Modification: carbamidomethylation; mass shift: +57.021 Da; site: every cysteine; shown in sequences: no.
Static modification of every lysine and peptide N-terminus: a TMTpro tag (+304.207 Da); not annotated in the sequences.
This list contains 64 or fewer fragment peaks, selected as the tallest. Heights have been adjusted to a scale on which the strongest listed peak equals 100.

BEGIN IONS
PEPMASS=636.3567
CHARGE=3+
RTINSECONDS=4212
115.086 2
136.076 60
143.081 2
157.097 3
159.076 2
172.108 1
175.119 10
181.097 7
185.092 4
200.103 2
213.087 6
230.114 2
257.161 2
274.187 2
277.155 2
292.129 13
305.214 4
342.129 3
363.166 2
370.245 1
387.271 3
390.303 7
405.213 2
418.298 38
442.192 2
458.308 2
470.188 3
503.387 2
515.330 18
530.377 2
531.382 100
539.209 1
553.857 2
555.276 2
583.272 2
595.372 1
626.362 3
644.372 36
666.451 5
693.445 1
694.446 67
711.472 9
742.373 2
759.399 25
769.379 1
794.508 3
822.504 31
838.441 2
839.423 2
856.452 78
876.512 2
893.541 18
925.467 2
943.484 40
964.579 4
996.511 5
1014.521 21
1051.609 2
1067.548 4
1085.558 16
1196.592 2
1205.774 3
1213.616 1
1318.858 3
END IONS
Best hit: IIYQAASPDEGALVR
Confidence: almost certain
Molecular formula: C79[13C]7H140N20[15N]2O26
Theoretical neutral mass: 1906.0485 Da
Share of listed intensity explained: 95%
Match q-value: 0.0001
From protein: Phospholipid-transporting ATPase (Atp8a1, A6JDA0)
Location: 484-498
Species: Rattus norvegicus
Precursor neutral mass: 1906.048 Da
Order not fixed by the main ion series: none
Fragment assignments: 531.382 = b2, 856.452 = y8, 694.446 = b3, 136.076 = imm Y, 943.484 = y9, 418.298 = b1, 644.372 = y6, 822.504 = b4, 759.399 = y7, 1014.521 = y10, 893.541 = b5, 515.330 = y5, 1085.558 = y11, 292.129 = internal YQ, 175.119 = y1, 390.303 = a1, 213.087 = internal PD, 666.451 = a3, 996.511 = y10-H2O, 1067.548 = y11-H2O, 964.579 = b6, 185.092 = internal SP, 305.214 = tag ion, 470.188 = internal PDEGA, 794.508 = a4, 342.129 = internal PDE, 626.362 = y6-H2O, 157.097 = internal SP-CO, 387.271 = y3, 839.423 = y8-NH3, 583.272 = internal PDEGAL, 503.387 = a2, 405.213 = y12^3, 159.076 = internal AS, 925.467 = y9-H2O, 876.512 = b5-NH3, 274.187 = y2, 143.081 = internal AA, 838.441 = y8-H2O, 458.308 = y4, 742.373 = y7-NH3, 1196.592 = y12-NH3, 200.103 = internal QA, 230.114 = internal AAS, 1051.609 = b7, 257.161 = y2-NH3, 277.155 = internal IY, 363.166 = internal YQA, 115.086 = internal AA-CO, 172.108 = internal QA-CO, 370.245 = y3-NH3, 1213.616 = y12

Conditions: Sampled organism(s): Rattus norvegicus. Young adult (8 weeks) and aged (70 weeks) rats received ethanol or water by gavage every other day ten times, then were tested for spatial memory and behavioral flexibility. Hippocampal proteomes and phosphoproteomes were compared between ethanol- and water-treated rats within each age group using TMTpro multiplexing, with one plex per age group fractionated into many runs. Sample conditions: material: hippocampus; time: aged (70 weeks old at start); tmt mix: ethanol gavage and water gavage rats; fraction: 3. Digest: trypsin. Note that the instrument was Q Exactive HF.